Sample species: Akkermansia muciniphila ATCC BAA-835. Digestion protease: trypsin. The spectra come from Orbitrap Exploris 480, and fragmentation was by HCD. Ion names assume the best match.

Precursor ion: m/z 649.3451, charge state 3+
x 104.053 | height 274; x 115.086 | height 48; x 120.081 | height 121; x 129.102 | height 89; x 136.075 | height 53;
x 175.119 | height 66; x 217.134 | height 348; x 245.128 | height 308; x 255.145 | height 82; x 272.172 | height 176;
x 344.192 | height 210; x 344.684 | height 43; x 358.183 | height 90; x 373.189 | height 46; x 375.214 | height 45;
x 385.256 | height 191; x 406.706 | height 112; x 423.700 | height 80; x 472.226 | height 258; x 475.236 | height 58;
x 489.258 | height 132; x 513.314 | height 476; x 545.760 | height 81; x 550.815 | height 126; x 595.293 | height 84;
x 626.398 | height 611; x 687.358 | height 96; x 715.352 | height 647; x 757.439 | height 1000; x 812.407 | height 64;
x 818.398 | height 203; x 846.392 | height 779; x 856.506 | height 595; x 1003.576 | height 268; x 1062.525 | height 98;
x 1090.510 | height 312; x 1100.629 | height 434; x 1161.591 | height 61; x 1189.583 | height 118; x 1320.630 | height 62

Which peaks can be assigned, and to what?
104.053 = M immonium | 120.081 = F immonium | 175.119 = y1 | 217.134 = internal-PF-28 | 245.128 = internal-PF | 255.145 = y2-17 | 272.172 = y2 | 358.183 = b6(2+) | 373.189 = internal-MIQ | 375.214 = b3 | 385.256 = y3 | 423.700 = b7(2+) | 472.226 = b8(2+) | 475.236 = internal-MPFV | 489.258 = b4 | 513.314 = y4 | 545.760 = b9(2+) | 550.815 = y9(2+) | 595.293 = b10(2+) | 626.398 = y5 | 687.358 = a6 | 715.352 = b6 | 757.439 = y6 | 818.398 = a7 | 846.392 = b7 | 856.506 = y7 | 1003.576 = y8 | 1062.525 = a9 | 1090.510 = b9 | 1100.629 = y9 | 1161.591 = a10 | 1189.583 = b10 | 1320.630 = b11

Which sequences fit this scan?
AFRNPEMPFVMIQLPR - very strong

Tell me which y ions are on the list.
y1, y2, y3, y4, y5, y6, y7, y8 and y9.

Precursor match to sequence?
The expected m/z is 649.3428, making the error +3.5 ppm.

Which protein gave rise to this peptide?
Sialate O-acetylesterase domain-containing protein (Amuc_0454, B2UNI0), residues 320 to 335.